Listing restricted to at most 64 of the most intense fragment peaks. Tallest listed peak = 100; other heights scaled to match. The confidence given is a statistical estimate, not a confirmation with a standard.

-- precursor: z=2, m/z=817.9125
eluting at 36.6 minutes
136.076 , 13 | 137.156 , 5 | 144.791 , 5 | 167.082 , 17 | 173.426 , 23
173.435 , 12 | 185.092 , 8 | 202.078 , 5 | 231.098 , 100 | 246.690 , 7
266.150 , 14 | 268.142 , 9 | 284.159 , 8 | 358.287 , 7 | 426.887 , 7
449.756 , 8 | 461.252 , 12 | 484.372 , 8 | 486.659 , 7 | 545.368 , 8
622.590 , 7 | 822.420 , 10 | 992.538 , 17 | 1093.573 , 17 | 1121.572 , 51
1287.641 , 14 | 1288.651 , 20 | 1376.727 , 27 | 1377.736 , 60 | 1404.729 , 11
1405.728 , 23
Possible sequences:
  RFQQVYVAEPSVPD | 90%
Calculated mass: 1633.8100 Da; Explained intensity: 63%; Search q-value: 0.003
Fragment matches:
* 231.098 = y2
* 822.420 = b6
* 461.252 = b7²⁺
* 992.538 = b8
* 1121.572 = b9
* 1404.729 = b12
* 1287.641 = b11-H2O
* 1288.651 = b11-NH3
* 1093.573 = a9
* 1376.727 = a12
* 167.082 = PS-H2O internal
* 185.092 = PS internal
* 266.150 = PSV-H2O internal
* 284.159 = PSV internal
* 136.076 = imm. Y

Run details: Digestion protease: trypsin. Spectra were recorded on Orbitrap Fusion using HCD fragmentation.